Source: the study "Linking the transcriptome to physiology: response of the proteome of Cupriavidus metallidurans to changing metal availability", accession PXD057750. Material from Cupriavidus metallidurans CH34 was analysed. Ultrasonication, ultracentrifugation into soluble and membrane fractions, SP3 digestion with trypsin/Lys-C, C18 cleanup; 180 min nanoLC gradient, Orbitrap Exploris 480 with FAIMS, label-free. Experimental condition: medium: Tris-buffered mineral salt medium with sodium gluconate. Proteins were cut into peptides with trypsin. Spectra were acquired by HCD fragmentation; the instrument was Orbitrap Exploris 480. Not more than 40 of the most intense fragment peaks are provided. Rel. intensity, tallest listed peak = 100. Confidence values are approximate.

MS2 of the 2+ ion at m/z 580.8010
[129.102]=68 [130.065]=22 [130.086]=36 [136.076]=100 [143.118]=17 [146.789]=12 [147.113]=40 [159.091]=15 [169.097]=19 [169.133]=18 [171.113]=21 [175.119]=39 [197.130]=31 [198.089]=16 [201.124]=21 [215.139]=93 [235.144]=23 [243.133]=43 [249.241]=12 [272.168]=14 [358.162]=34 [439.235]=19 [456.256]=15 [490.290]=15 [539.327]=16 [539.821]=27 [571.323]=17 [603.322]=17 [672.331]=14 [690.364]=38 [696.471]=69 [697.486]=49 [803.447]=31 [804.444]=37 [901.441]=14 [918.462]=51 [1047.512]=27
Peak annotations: {"147.113": "y1", "456.256": "y4", "603.322": "y5", "690.364": "y6", "803.447": "y7", "918.462": "y8", "1047.512": "y9", "243.133": "b2", "358.162": "b3", "129.102": "y1-H2O", "130.086": "y1-NH3", "439.235": "y4-NH3", "901.441": "y8-NH3", "215.139": "a2"}
Likeliest peptide: LEDLSFHATK, very high, 99%
Modified residues: none; Elemental formula: C52H81N13O17; Monoisotopic mass: 1159.5873 Da; Error: +0.1 ppm; Explained intensity: 46%; Backbone bonds with an ion: 7 of 9; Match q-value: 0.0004; Protein: ATP-dependent protease ATPase subunit HslU (hslU, Q1LS58); Residues: 399-408; Species: Cupriavidus metallidurans; Observed mass: 1159.587 Da; Specificity: one end was not made by the enzyme; Residues the ladder does not order: H7-T9